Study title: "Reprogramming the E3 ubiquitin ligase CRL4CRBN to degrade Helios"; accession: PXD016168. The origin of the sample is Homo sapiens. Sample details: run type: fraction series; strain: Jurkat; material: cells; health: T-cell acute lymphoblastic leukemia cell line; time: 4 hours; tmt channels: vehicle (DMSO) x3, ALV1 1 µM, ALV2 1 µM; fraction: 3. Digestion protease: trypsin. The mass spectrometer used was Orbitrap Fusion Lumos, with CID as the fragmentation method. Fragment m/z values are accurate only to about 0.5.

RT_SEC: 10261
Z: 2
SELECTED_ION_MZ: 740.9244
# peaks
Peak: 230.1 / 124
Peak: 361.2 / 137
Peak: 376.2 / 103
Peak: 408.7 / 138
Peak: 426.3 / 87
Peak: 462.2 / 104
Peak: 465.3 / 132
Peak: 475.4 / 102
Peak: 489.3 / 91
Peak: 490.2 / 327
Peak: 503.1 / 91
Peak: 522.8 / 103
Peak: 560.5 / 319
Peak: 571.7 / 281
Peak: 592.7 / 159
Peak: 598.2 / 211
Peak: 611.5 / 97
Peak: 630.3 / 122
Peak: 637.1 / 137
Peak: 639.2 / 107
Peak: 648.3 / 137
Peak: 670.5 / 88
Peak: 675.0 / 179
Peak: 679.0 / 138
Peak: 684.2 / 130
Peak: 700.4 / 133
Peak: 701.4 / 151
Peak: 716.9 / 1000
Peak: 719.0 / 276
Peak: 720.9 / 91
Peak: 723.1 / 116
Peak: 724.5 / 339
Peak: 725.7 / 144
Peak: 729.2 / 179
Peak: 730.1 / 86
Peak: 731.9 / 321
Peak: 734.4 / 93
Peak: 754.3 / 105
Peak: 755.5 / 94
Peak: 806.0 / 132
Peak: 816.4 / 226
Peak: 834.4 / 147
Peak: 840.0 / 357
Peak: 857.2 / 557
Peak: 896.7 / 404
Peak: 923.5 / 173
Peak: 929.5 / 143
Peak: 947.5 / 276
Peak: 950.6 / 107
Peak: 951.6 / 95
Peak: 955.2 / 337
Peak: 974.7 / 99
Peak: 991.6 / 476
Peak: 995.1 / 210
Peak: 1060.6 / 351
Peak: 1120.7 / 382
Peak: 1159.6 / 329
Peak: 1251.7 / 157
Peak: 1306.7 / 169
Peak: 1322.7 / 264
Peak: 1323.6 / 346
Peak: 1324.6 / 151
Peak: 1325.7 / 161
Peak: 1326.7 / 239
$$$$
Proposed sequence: [TMT6plex]-MEGTVSLLVFR [0.99]
PTMs: a TMT 6/10/11-plex tag on the N-terminus
Chemical formula: C64[13C]4H114N15[15N]O18S
Calculated mass: 1479.8322 Da
Error: +1.4 ppm
Explained intensity: 29%
Bond coverage: 9 of 10
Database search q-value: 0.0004
Order taken from the database: G3-T4
Fragment matches: 361.2 -> b1+ | 462.2 -> a2+ | 490.2 -> b2+ | 630.3 -> b4-H2O+ or y5-NH3+ | 648.3 -> b4+ | 731.9 -> p-H2O++ | 734.4 -> y6+ | 816.4 -> b6-H2O+ | 834.4 -> b6+ | 929.5 -> b7-H2O+ | 947.5 -> b7+ | 991.6 -> y9+ | 1060.6 -> b8+ | 1120.7 -> y10+ | 1159.6 -> b9+ | 1306.7 -> b10+